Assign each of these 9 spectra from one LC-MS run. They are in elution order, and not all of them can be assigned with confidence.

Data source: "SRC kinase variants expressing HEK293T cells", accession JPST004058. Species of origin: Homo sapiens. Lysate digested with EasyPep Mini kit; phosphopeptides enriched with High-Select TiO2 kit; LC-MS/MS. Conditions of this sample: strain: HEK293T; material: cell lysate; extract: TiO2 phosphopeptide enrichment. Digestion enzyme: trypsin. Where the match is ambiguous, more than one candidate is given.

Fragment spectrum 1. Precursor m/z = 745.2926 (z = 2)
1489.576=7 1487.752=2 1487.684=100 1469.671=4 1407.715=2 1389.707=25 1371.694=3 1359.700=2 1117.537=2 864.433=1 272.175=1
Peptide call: S[Phospho]QGQHWYSSSDK
Estimated confidence: speculative
Alternatives: SQGQHWYSSS[Phospho]DK (speculative); SQGQHWYSS[Phospho]SDK (speculative); SQGQHWY[Phospho]SSSDK (speculative)
The fragments leave the site open.
Observed mass: 1488.571 Da
Fragment ions for the leading candidate:
1489.576 → parent

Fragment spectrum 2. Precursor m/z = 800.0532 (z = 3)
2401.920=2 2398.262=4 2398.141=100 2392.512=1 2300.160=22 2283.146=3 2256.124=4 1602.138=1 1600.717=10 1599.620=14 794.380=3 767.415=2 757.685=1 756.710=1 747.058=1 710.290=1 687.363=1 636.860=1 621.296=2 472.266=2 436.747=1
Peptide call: KESKEEETS[Phospho]IDVAGKPNEVTK
Estimated confidence: speculative
Alternatives: KES[Phospho]KEEETSIDVAGKPNEVTK (speculative); KESKEEET[Phospho]SIDVAGKPNEVTK (speculative)
The fragments leave the site open.
Observed mass: 2397.138 Da
Fragment ions for the leading candidate:
687.363 → y6
436.747 → y8++
472.266 → y9++
794.380 → parent-NH3+++
2398.141 → parent

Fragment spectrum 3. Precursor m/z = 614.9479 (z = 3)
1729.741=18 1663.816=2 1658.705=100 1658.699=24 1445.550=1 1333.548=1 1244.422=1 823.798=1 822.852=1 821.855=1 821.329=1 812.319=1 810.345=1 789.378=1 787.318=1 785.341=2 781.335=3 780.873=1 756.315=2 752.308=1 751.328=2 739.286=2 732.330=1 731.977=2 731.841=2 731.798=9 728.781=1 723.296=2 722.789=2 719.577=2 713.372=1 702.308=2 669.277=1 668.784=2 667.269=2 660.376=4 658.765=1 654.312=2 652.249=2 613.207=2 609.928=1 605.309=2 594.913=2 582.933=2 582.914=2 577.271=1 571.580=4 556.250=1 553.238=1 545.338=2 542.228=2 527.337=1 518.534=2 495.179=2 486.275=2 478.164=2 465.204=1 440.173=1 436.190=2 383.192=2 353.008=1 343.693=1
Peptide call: IAPVENDNSY[Phospho]DELKR
Estimated confidence: fair
Alternatives: IAPVENDNS[Phospho]YDELKR (speculative)
The fragments leave the site open.
Observed mass: 1841.822 Da
Fragment ions for the leading candidate:
545.338 → y4
660.376 → y5
1333.548 → y10
667.269 → y10++
731.798 → y11++
781.335 → y12++
1658.705 → y13
1729.741 → y14
527.337 → y4-H2O
658.765 → y10-NH3++
1445.550 → y11-NH3
722.789 → y11-H2O++
723.296 → y11-NH3++
821.329 → y13-NH3++

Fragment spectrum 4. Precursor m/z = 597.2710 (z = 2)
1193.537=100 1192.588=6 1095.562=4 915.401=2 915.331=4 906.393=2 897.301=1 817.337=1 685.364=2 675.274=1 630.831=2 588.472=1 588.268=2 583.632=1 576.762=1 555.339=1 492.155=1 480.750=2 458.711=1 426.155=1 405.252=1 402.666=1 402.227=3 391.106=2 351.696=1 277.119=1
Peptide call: Y[Phospho]FTEELRR
Estimated confidence: good
Monoisotopic mass: 1192.5278 Da
Error: -0.3 ppm
Cleavages seen: 2 of 7
Observed mass: 1192.527 Da
Stretches of unproven order: Y1-F2, E4-R8
Fragment ions:
351.696 → y5++
402.227 → y6++
391.106 → b2
492.155 → b3
555.339 → y4-H2O
685.364 → y5-NH3
588.268 → parent-H2O++
1193.537 → parent

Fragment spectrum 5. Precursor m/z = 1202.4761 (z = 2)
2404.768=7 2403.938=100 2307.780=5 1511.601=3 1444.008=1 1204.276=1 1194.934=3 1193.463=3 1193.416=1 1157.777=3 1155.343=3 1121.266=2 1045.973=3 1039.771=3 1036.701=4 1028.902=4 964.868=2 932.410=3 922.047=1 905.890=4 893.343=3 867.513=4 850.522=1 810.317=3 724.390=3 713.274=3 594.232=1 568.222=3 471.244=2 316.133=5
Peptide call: SEVYDPSDPTGSDSSAPGSS[Phospho]PER
Estimated confidence: tentative
Observed mass: 2402.938 Da
Fragment ions:
568.222 → y4
1511.601 → y15
594.232 → b5
893.343 → b8
1193.463 → parent-H2O++
2403.938 → parent

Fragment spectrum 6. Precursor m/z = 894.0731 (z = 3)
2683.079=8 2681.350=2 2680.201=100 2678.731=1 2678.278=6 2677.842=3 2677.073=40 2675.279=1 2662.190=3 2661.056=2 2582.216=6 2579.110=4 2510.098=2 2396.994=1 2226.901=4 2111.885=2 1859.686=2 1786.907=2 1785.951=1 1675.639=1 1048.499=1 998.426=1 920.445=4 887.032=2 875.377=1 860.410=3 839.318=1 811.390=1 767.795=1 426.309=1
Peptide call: LGLGLDDESNNQQAAATQS[Phospho]PGDSRR
Estimated confidence: tentative
Alternatives: LGLGLDDESNNQQAAATQSPGDS[Phospho]RR (speculative); LGLGLDDES[Phospho]NNQQAAATQSPGDSRR (speculative)
The fragments leave the site open.
Observed mass: 2679.197 Da
Fragment ions for the leading candidate:
2111.885 → y19
2226.901 → y20
2396.994 → y22
2510.098 → y23
2680.201 → parent

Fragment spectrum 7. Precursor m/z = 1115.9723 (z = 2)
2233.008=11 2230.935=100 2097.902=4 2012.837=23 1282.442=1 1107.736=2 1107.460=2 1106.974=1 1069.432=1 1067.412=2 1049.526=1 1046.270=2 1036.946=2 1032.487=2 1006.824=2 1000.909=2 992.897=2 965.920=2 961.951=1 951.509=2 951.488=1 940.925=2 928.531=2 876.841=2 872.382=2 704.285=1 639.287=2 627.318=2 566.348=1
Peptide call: FAPPVDRPAPTY[Phospho]SNM[Oxidation]EEVD
Estimated confidence: tentative
Alternatives: FAPPVDRPAPTYS[Phospho]NM[Oxidation]EEVD (speculative)
The fragments leave the site open.
Observed mass: 2229.930 Da
Fragment ions for the leading candidate:
2012.837 → y17
627.318 → b6
951.509 → b9
2097.902 → b18
1106.974 → parent-H2O++
1107.460 → parent-NH3++
2230.935 → parent

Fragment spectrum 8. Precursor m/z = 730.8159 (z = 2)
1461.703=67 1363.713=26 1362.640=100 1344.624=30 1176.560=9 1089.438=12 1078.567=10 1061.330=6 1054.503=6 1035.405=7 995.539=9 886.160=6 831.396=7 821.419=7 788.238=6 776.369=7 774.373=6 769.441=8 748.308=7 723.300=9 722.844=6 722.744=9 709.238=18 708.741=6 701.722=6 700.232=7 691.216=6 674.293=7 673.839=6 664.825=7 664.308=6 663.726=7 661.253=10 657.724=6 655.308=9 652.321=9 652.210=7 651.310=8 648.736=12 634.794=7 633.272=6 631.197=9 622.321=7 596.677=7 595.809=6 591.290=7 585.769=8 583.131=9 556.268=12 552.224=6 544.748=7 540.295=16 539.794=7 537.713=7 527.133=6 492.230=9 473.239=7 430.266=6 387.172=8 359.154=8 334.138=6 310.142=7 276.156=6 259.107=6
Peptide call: NGSLTNHFS[Phospho]FEK
Estimated confidence: good
Monoisotopic mass: 1459.6133 Da
Error: +2.7 ppm
Cleavages seen: 4 of 11
Observed mass: 1459.617 Da
Stretches of unproven order: N1-S3, N6-F10, E11-K12
Fragment ions:
276.156 → y2
1089.438 → y8
259.107 → b3
473.239 → b5
776.369 → y6-H3PO4

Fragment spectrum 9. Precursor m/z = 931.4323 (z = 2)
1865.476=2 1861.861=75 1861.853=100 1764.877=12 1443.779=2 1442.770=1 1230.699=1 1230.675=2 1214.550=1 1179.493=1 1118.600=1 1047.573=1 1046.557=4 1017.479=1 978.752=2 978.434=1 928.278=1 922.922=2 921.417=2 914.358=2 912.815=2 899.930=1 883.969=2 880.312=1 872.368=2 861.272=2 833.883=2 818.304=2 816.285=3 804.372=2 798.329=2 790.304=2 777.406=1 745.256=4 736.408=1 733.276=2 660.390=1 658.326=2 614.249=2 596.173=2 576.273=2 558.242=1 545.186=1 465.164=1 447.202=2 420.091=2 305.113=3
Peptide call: HDS[Phospho]PDLAPNVTYSLPR
Estimated confidence: good
Monoisotopic mass: 1860.8407 Da
Error: +5.0 ppm
Cleavages seen: 6 of 15
Observed mass: 1860.850 Da
Stretches of unproven order: H1-S3, P4-D5, P8-V10, Y12-R16
Fragment ions:
736.408 → y6
1046.557 → y9
1230.675 → y11
1442.770 → y13
420.091 → b3
745.256 → b6
816.285 → b7
614.249 → b11++
922.922 → parent-NH3++
1861.853 → parent
1443.779 → y13 M+1